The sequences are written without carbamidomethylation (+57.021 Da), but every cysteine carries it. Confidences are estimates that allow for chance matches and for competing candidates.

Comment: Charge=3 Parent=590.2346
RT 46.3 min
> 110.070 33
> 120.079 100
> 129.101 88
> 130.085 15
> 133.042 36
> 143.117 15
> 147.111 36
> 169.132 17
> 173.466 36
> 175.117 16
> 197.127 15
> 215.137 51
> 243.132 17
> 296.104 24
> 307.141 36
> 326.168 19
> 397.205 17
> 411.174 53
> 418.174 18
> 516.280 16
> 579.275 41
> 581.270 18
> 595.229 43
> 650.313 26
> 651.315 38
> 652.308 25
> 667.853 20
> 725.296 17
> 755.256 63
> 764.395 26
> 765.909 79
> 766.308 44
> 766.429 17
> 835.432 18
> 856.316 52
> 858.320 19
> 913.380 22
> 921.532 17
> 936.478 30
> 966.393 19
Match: SWHPEEFTCCQCK, confident
PTMs: only the fixed ones | Calculated monoisotopic mass: 1767.6803 Da | Intensity explained: 45% | Bond coverage: 7 of 12 | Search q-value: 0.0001 | Measured neutral mass: 1767.682 Da
What each peak is:
- 147.11: y1+
- 307.14: y2+
- 595.23: y4+
- 755.26: y5+
- 411.17: b3+
- 766.31: b6+
- 913.38: b7+
- 129.10: y1-H2O+
- 130.09: y1-NH3+
- 418.17: y3-NH3+
- 110.07: imm H
- 120.08: imm F
- 133.04: imm C(cam)

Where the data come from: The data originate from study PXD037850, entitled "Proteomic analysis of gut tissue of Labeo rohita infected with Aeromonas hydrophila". Source organism: Labeo rohita. Experimental condition: material: intestine tissue; treatment: vehicle (PBS injection); time: 48 hours post infection. The digestion used trypsin. Mass spectrometer Orbitrap Fusion, fragmentation HCD.